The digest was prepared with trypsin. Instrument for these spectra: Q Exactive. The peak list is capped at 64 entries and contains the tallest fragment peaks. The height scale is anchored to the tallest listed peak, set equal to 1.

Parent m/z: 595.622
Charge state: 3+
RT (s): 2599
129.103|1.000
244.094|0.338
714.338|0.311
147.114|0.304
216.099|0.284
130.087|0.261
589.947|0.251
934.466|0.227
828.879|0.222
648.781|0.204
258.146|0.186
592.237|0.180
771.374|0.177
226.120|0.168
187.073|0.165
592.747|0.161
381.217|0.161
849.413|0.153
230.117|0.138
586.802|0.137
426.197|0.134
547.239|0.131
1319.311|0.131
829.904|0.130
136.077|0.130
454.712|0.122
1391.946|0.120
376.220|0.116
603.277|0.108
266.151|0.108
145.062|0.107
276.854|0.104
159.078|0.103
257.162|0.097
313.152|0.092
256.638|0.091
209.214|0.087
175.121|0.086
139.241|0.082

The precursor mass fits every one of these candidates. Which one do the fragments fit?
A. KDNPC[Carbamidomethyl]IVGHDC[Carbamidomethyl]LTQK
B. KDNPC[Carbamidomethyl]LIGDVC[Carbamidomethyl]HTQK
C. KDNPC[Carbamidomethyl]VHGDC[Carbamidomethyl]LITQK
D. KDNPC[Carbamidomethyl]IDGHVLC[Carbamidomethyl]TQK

C fits best.

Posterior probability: 99%
Peak annotations: 129.103 y1-H2O, 130.087 y1-NH3, 147.114 y1, 226.120 b2-H2O, 230.117 int. TQ, 257.162 y2-H2O, 258.146 y2-NH3, 376.220 y3, 426.197 b7++, 454.712 b8++, 589.947 prec-NH3+++, 592.237 b10++, 648.781 b11++, 714.338 b6, 771.374 y13++, 828.879 y14++, 934.466 y8